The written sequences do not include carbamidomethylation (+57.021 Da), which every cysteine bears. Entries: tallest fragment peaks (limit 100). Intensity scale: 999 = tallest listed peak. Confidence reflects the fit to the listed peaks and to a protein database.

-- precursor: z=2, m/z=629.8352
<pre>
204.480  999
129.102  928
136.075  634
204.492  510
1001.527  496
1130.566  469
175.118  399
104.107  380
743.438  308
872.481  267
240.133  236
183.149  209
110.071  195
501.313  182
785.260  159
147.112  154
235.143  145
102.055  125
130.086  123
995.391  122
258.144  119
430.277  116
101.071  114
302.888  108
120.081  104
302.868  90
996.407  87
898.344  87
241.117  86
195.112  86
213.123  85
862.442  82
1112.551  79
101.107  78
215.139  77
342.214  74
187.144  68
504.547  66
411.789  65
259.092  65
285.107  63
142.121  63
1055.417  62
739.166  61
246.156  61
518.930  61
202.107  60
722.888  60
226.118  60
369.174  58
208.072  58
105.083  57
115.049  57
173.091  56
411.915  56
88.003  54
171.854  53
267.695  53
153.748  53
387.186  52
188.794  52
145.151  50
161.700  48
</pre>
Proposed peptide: KEEELQ[+0.9840]AALAR (0.98)
Formula: C53H91N15O20
Precursor error: -0.5 ppm
Cleavages seen: 8 of 10
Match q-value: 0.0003
Observed mass: 1257.656 Da
Identified fragments:
- 175.118: y1+
- 246.156: y2+
- 430.277: y4+
- 501.313: y5+
- 743.438: y7+
- 872.481: y8+
- 1001.527: y9+
- 1130.566: y10+
- 258.144: b2+
- 387.186: b3+
- 342.214: y3-NH3+
- 1112.551: y10-H2O+
- 240.133: b2-H2O+
- 241.117: b2-NH3+
- 369.174: b3-H2O+
- 101.107: a1+
- 102.055: imm E

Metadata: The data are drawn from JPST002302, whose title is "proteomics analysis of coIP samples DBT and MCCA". This one is from Mus musculus. Recorded for this sample: treatment: anti-MCCA antibody pull-down. Proteins were proteolysed with trypsin. Instrument = Q Exactive; fragmentation = HCD.